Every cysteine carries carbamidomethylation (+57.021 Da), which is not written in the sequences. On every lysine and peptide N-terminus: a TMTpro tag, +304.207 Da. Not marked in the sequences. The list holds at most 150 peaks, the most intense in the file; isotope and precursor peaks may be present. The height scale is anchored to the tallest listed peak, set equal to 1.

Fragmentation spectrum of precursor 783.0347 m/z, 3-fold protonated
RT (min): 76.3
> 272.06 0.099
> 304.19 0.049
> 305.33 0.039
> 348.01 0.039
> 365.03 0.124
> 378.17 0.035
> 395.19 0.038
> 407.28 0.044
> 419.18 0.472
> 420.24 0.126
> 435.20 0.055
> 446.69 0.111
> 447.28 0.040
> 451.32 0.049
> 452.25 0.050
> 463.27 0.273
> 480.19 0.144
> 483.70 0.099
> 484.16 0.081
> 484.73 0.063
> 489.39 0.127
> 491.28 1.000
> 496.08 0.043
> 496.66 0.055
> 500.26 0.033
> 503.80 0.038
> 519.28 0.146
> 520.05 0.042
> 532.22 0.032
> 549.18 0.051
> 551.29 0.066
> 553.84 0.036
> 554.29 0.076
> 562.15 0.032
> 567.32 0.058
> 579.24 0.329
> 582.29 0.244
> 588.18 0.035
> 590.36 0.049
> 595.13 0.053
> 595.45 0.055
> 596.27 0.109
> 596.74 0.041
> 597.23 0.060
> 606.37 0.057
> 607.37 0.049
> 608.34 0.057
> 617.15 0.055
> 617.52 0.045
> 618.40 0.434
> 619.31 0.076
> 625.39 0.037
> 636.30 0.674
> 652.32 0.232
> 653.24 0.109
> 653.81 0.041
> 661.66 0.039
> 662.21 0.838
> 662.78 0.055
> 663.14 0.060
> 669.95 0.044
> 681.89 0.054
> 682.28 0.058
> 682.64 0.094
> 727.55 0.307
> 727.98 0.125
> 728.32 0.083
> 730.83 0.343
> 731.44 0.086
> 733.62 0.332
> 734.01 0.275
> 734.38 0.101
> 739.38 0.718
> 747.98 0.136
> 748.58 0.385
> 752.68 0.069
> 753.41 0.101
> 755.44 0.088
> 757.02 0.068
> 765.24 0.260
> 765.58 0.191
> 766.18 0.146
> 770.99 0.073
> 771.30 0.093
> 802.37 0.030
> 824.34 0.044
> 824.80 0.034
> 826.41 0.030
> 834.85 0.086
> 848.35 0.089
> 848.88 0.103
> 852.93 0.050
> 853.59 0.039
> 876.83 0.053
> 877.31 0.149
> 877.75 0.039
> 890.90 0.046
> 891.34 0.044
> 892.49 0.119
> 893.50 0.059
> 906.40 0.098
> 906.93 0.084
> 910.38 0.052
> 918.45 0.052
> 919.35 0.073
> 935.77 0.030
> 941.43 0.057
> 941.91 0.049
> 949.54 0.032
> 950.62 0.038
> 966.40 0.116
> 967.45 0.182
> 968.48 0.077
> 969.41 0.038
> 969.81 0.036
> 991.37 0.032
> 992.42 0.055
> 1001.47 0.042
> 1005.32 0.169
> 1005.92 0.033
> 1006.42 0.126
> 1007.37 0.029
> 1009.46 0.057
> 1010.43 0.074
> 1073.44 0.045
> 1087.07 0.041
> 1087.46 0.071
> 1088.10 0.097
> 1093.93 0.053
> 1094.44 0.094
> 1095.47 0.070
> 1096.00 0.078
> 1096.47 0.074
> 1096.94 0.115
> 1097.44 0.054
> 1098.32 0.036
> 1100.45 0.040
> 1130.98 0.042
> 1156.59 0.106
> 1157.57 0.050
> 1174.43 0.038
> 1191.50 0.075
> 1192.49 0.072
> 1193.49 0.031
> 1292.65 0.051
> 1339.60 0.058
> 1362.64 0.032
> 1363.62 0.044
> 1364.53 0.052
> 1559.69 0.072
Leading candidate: FDGQASVFWSEHGPCYR 0.90
Chemical formula: C100[13C]7H148N26[15N]2O30S; Theoretical neutral mass: 2346.0812 Da; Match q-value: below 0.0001; Observed mass: 2346.082 Da
Assigned peaks: 652.32 y5, 918.45 y7, 1191.50 y9, 452.25 b1, 567.32 b2, 910.38 b6, 1009.46 b7, 1156.59 b8, 579.24 b8^2, 848.88 b12^2, 877.31 b13^2, 892.49 b6-H2O, 480.19 y3-H2O or y11^3, 596.27 y9^2 or a3, 771.30 y6-H2O or b11-H2O^2, 1005.32 y8 or b15^2, 653.24 y5 M+1, 1157.57 b8 M+1

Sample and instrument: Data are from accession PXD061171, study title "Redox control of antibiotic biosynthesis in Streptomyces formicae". Sample: Streptomyces formicae. Digestion enzyme: trypsin. Spectra were acquired by CID fragmentation; the instrument was Orbitrap Eclipse. Expect fragment mass errors of up to 0.5 m/z.